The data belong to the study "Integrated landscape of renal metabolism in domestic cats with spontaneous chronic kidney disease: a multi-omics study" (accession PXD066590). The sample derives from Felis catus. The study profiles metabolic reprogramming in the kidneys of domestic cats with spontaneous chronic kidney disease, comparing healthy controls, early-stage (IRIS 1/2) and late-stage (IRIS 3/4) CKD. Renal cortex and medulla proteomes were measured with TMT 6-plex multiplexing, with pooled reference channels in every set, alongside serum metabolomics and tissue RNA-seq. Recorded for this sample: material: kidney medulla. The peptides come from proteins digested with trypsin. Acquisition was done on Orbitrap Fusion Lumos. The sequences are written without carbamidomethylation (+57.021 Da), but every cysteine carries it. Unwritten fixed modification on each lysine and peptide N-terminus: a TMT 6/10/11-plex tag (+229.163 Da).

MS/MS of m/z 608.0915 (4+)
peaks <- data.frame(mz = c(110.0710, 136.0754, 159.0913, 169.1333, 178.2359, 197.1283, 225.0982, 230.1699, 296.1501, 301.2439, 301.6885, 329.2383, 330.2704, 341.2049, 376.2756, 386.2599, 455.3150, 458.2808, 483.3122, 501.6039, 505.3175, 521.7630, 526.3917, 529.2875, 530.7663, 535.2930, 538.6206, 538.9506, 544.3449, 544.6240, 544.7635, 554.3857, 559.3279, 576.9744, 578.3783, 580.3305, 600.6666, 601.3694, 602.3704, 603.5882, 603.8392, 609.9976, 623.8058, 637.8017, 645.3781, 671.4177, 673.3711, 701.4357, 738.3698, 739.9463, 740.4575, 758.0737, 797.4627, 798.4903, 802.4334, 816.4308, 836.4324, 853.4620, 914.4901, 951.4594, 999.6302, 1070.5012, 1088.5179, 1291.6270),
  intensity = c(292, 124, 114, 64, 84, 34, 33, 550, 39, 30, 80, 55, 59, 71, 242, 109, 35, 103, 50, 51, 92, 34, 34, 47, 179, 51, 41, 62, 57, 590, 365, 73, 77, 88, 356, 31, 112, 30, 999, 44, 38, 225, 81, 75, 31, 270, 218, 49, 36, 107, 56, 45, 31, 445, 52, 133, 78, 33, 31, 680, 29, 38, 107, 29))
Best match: VETNYDHWKPVPEK (prob. 99%)
Mods: only the fixed ones | Molecular formula: C104[13C]12H176N23[15N]3O30 | Monoisotopic mass: 2428.3359 Da | Mass error: +0.4 ppm | Share of listed intensity explained: 83% | Backbone bonds with an ion: 13 of 13 | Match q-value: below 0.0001 | Source protein: N-acylethanolamine-hydrolyzing acid amidase (NAAA, A0ABI7X3X2) | Species: Felis catus | Stretches of unproven order: none
Fragment assignments: 110.0710 (Imm-H), 136.0754 (Imm-Y), 159.0913 (Imm-W), 169.1333 (internal PV-28), 197.1283 (internal PV), 230.1699 (cleaved tag), 301.2439 (a(1)), 301.6885 (y(3)^2), 329.2383 (b(1)), 376.2756 (y(1)), 455.3150 (internal KP), 458.2808 (b(2)), 505.3175 (y(2)), 544.3449 (internal WK), 544.6240 (b(9)^3), 544.7635 (b(7)^2), 554.3857 (internal KPV), 559.3279 (b(3)), 576.9744 (b(10)^3), 578.3783 (y(6)^2), 602.3704 (y(3)), 603.5882 (parent-18^4), 603.8392 (parent-17^4), 609.9976 (b(11)^3), 637.8017 (b(8)^2), 645.3781 (a(4)), 671.4177 (y(7)^2), 673.3711 (b(4)), 701.4357 (y(4)), 739.9463 (y(8)^2), 797.4627 (y(9)^2), 798.4903 (y(5)), 816.4308 (b(9)^2), 836.4324 (b(5)), 914.4901 (b(11)^2), 951.4594 (b(6)), 1070.5012 (b(7)-18), 1088.5179 (b(7))